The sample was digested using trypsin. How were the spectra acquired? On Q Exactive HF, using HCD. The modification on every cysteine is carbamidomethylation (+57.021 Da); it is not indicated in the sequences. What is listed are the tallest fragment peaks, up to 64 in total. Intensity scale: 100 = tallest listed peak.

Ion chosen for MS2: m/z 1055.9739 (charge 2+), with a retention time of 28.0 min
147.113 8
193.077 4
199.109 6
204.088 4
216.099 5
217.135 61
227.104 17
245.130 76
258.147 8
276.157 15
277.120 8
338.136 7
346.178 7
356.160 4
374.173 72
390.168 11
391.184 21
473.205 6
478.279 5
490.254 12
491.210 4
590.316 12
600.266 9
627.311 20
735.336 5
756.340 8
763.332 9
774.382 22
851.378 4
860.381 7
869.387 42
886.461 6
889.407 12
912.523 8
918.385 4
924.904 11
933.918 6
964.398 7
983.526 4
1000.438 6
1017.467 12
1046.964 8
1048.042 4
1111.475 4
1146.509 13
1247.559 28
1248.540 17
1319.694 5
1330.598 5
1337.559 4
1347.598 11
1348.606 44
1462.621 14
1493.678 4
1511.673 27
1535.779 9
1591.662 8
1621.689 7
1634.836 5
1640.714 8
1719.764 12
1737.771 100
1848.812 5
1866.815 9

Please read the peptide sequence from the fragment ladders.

The precursor sits at m/z 1055.9739 with charge 2+, so the neutral mass is 2109.933 Da.

Reading the y ions from the C-terminus, with water plus a proton (19.018) as the start:
y1 147.113: +128.095 = K
y2 276.157: +129.044 = E
y3 391.184: +115.027 = D
y4 490.254: +99.070 = V
y5 627.311: +137.057 = H
y6 774.382: +147.071 = F
y7 889.407: +115.025 = D
y8 1017.467: +128.060 = Q
y9 1146.509: +129.042 = E
y10 1247.559: +101.050 = T
y11 1348.606: +101.047 = T
y12 1511.673: +163.067 = Y
y13 1640.714: +129.041 = E
y14 1737.771: +97.057 = P
y15 1866.815: +129.044 = E
The gap from the last y ion to the whole peptide (MH+) is 244.13, which corresponds to possibly F + P, or L/I + M (order not shown)

For the b series, read from the N-terminus and start from a proton (1.007):
b2 245.130: +244.123 = possibly F + P, or L/I + M (order not shown)
b3 374.173: +129.043 = E
b5 600.266: +226.093 = possibly E + P (order not shown)
b6 763.332: +163.066 = Y
b? 1337.559: +574.227 = a gap of unknown composition
b? 1621.689: +284.130 = possibly F + H (order not shown)

These steps get as far as <gap 244.123>EPEYTTEQDFHVDEK, leaving the gaps open.

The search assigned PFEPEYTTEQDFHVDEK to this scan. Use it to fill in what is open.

Gap 244.123 -> PF (244.121)
Total: 2109.917 Da calculated, 2109.933 Da from the precursor.

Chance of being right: 0.99
Labelled peaks: {"147.113": "y1", "276.157": "y2", "391.184": "y3", "490.254": "y4", "627.311": "y5", "774.382": "y6", "889.407": "y7", "1017.467": "y8", "1146.509": "y9", "1247.559": "y10", "1348.606": "y11", "1511.673": "y12", "756.340": "y12²⁺", "1640.714": "y13", "1737.771": "y14", "869.387": "y14²⁺", "1866.815": "y15", "933.918": "y15²⁺", "245.130": "b2", "374.173": "b3", "600.266": "b5", "763.332": "b6", "1337.559": "b11", "1621.689": "b13", "258.147": "y2-H2O", "1000.438": "y8-NH3", "1330.598": "y11-H2O", "1719.764": "y14-H2O", "860.381": "y14-H2O²⁺", "1848.812": "y15-H2O", "924.904": "y15-H2O²⁺", "356.160": "b3-H2O", "217.135": "a2", "346.178": "a3", "735.336": "a6", "1046.964": "precursor-H2O²⁺", "199.109": "int. EP-CO", "227.104": "int. EP", "277.120": "int. FE", "390.168": "int. PEY"}